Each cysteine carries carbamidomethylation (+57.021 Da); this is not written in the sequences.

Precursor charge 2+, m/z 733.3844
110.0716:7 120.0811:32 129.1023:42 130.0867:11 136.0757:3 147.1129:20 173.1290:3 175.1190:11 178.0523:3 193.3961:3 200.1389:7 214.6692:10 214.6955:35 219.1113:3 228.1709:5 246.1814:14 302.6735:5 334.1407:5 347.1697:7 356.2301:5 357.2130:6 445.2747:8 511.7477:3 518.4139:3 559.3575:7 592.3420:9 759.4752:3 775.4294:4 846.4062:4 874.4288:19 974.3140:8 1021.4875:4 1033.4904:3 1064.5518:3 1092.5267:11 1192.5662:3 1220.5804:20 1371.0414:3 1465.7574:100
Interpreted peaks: imm(F) (120.0811), y1-H2O (129.1023), y1-NH3 (130.0867), y1 (147.1129), y2-H2O (228.1709), y2 (246.1814), internal FAQ (347.1697), y3-H2O (356.2301), y3-NH3 (357.2130), y4 (445.2747), y5 (592.3420), b8 (874.4288), b9 (1021.4875), b10 (1092.5267), b11 (1220.5804), prec (1465.7574)
Best candidate: MREGGPFVFAQVK
Confidence: high
Matched intensity: 69%; Bonds covered: 5 of 12; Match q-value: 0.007; From protein: Urease accessory protein G (LOC100845792, I1HGD4); Position in protein: 251-263; Protein's organism: Brachypodium distachyon; Measured neutral mass: 1464.754 Da; Order taken from the database: M1-V8

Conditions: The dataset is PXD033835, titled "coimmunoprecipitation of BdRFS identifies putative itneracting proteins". Source species: Brachypodium distachyon. Sample details: material: leaf; health: healthy; extract: co-immunoprecipitation eluate, in-gel trypsin digest. Proteins were subjected to digestion with trypsin. The instrument used was Q Exactive HF. Note that fragments of known charge are reported as if singly charged.